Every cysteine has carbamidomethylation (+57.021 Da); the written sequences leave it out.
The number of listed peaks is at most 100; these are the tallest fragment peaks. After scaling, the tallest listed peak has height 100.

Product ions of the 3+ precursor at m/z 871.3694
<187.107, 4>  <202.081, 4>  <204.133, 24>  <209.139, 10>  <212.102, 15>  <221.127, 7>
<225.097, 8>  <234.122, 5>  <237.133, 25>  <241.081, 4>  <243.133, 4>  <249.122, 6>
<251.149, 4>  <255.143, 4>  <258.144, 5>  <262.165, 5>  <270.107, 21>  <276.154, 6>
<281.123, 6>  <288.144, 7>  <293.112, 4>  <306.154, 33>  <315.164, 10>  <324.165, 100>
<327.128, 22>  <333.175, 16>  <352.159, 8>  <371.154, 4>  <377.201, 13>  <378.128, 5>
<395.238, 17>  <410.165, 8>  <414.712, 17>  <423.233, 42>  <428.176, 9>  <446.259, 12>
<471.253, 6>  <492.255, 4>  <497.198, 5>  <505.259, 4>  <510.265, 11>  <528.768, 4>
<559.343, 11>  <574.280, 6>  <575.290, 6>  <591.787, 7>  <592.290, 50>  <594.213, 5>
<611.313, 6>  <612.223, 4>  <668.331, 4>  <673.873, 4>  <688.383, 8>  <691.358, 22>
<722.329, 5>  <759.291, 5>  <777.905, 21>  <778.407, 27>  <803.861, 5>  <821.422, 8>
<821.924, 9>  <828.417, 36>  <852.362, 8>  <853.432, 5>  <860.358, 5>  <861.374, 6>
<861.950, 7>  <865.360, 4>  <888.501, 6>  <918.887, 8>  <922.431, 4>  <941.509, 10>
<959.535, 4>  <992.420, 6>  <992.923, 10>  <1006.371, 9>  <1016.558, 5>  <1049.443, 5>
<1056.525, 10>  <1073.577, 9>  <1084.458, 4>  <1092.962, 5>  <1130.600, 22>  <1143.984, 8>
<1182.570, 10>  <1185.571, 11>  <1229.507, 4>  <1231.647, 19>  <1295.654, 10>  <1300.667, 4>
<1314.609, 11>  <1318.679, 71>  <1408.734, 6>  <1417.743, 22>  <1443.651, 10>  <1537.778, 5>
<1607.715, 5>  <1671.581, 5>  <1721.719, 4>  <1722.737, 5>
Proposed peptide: GPGDTSNFDDYEEEDIHVSQTEK, 99%
Mods: none
Matched intensity: 35%
Cleavages seen: 20 of 22
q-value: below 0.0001
Protein: cAMP-dependent protein kinase (prkacba, A0A671YSC3)
Position in protein: 347-369
Taxon: Sparus aurata
Annotated peaks:
212.102 → b3+
258.144 → y2-H2O+
270.107 → internal PGD
276.154 → y2+
315.164 → internal VSQ
327.128 → b4+
371.154 → internal PGDT
377.201 → y3+
378.128 → internal FDD
410.165 → b5-H2O+
414.712 → y7++
428.176 → b5+
471.253 → y8++
497.198 → b6-H2O+
505.259 → y4+
528.768 → y9++
574.280 → y5-H2O+
592.290 → y5+
612.223 → b7-NH3+
691.358 → y6+
722.329 → y12++
759.291 → b8-NH3+
803.861 → y13++
828.417 → y7+
852.362 → y14-H2O++
861.374 → y14++
865.360 → p-H2O+++
918.887 → y15++
992.420 → y16++
992.923 → y16++ 13C
1006.371 → b10+
1049.443 → y17++
1056.525 → y9+
1092.962 → y18++
1185.571 → y10+
1229.507 → y21++
1314.609 → y11+
1443.651 → y12+
1671.581 → b15+
Probably co-isolated: VSHVSTGGGASLELLEGK/2 at m/z 870.96, with b2+ 187.107, y2+ 204.133, b3+ 324.165, y3+ 333.175, b4+ 423.233, y4+ 446.259, b5+ 510.265, y5+ 559.343, b6+ 611.313, b7+ 668.331, y6+ 688.383, y8+ 888.501, y9+ 959.535, y10+ 1016.558, y11+ 1073.577, y12+ 1130.600, b13+ 1182.570, y13+ 1231.647, b14+ 1295.654, y14+ 1318.679, b15+ 1408.734, y15+ 1417.743, b16+ 1537.778

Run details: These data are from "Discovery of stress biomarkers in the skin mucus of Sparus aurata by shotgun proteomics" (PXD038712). Sample organism: Sparus aurata. Experimental condition: material: skin mucus; treatment: hypoxia. The digestion used trypsin. These spectra were measured on Q Exactive.